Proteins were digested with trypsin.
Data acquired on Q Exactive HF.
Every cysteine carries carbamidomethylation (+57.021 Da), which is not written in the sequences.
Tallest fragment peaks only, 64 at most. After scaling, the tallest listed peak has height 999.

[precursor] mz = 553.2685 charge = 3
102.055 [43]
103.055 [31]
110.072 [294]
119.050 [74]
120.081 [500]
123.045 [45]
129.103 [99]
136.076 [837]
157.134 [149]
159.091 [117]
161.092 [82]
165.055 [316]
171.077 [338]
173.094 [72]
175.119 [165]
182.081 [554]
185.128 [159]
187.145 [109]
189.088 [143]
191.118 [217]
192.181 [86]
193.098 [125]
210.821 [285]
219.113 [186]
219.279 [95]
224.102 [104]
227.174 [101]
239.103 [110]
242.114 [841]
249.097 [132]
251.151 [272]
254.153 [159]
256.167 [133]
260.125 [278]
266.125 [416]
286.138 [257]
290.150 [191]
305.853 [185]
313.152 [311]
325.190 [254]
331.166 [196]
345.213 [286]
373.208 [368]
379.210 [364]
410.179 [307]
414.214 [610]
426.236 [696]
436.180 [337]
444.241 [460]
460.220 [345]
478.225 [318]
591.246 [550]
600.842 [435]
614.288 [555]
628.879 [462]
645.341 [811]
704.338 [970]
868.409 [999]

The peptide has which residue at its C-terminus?
Y (tyrosine).

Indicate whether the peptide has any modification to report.
Nope.

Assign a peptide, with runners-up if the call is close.
TSALAFAEYLHQSGY (prob. 99%)

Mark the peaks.
  182.081 y1
  239.103 y2
  591.246 y5
  704.338 y6
  189.088 b2
  260.125 b3
  373.208 b4
  444.241 b5
  436.180 y4-H2O
  171.077 b2-H2O
  242.114 b3-H2O
  426.236 b5-H2O
  161.092 a2
  345.213 a4
  157.134 internal AL-CO
  185.128 internal AL
  191.118 internal AF-CO
  219.113 internal AF
  251.151 internal LH
  256.167 internal ALA
  266.125 internal HQ
  290.150 internal AFA
  379.210 internal LHQ
  410.179 internal HQSG
  414.214 internal YLH
  102.055 immonium E
  110.072 immonium H
  120.081 immonium F
  136.076 immonium Y

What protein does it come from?
Profilin (TGVEG_293690, A0A125YS71, Toxoplasma gondii), residues 151 to 165; it is shared, with other genes numbering 1.